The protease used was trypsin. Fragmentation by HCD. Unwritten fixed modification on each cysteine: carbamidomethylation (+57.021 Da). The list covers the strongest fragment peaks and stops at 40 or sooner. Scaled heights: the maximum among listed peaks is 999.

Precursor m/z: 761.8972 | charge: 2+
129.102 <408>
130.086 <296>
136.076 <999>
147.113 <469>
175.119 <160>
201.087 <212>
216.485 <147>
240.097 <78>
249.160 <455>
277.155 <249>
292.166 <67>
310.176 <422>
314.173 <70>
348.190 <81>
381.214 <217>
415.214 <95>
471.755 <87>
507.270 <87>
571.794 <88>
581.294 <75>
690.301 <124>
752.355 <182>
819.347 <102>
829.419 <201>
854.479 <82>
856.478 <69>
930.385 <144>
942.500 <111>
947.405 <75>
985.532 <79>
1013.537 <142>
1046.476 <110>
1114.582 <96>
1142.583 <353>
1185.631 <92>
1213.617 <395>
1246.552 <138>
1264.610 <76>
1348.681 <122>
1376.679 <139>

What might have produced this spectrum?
{"TSQQRVEIAEAYK": 0.99}

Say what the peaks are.
147.113 y1 +K, 310.176 y2 +Y, 381.214 y3 +A, 581.294 y5 +AE, 829.419 b7, 415.214 b7^2+, 942.500 b8 +I, 471.755 b8^2+, 1013.537 b9 +A, 507.270 b9^2+, 1142.583 b10 +E, 571.794 b10^2+, 1213.617 b11 +A, 1376.679 b12 +Y, 129.102 y1-H2O, 130.086 y1-NH3, 292.166 y2-H2O, 1114.582 a10, 1348.681 a12, 201.087 int. AE, 314.173 int. EIA, 136.076 imm. Y
Apparently also in the isolation window: YLAEVQEGEQNDK, charge 2, m/z 761.85; its peaks: 277.155 b2, 348.190 b3, 690.301 y6, 819.347 y7, 947.405 y8, 1046.476 y9, 1246.552 y11